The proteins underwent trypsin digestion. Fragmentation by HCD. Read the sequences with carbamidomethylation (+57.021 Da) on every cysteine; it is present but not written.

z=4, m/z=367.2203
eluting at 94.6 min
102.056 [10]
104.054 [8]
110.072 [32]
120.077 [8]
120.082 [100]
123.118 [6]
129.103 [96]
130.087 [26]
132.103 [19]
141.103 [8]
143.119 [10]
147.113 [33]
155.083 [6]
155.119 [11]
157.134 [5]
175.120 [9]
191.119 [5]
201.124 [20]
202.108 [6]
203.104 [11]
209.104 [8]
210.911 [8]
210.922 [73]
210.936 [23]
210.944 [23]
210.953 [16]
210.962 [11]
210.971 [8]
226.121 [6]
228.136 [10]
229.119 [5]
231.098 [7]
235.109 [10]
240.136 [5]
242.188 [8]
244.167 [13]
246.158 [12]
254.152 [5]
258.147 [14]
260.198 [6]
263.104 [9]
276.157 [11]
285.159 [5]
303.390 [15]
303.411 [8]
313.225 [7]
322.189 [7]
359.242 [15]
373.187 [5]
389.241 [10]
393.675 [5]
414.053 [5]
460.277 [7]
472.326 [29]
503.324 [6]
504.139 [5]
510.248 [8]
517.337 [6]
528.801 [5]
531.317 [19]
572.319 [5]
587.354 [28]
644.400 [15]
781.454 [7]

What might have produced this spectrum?
IKAPGFAHLAALEK
Confidence: 0.99

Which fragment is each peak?
Imm-E 102.06
Imm-H 110.07
Imm-F 120.08
y1-18 129.10
y1-17 130.09
y1 147.11
int(APG) 226.12
b2 242.19
y2-18 258.15
y2 276.16
b3 313.23
int(AHL) 322.19
int(APGF) 373.19
y3 389.24
y4 460.28
int(PGFAH) 510.25
y10(2+) 528.80
y5 531.32
y6 644.40
y7 781.45

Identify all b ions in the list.
b2 and b3.

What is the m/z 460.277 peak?
What appears at m/z 460.277 is y4, namely the last 4 residues (ALEK), charge 1+.